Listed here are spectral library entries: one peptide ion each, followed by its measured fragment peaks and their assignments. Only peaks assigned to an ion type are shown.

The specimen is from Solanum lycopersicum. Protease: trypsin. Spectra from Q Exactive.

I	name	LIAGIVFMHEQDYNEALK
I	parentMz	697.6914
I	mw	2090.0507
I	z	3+
m=1524.67 h=61 = y12 / m=1377.62 h=145 = y11 / m=1246.57 h=158 = y10 / m=1109.52 h=120 = y9 / m=980.46 h=123 = y8
m=933.46 h=181 = y16++ M+1 / m=932.95 h=107 = y16++ / m=812.37 h=95 = y13++ / m=762.84 h=39 = y12++ / m=737.38 h=43 = y6
m=623.79 h=49 = y10++ / m=331.24 h=43 = y3 / m=313.22 h=40 = y3-H2O / m=260.20 h=132 = y2 / m=242.15 h=190 = int. IAG
m=227.18 h=285 = b2 / m=199.18 h=999 = a2 / m=147.11 h=228 = y1 / m=136.08 h=136 = imm Y / m=130.09 h=56 = y1-NH3
m=129.10 h=125 = y1-H2O / m=120.08 h=480 = imm F / m=110.07 h=102 = imm H
P(correct): 99%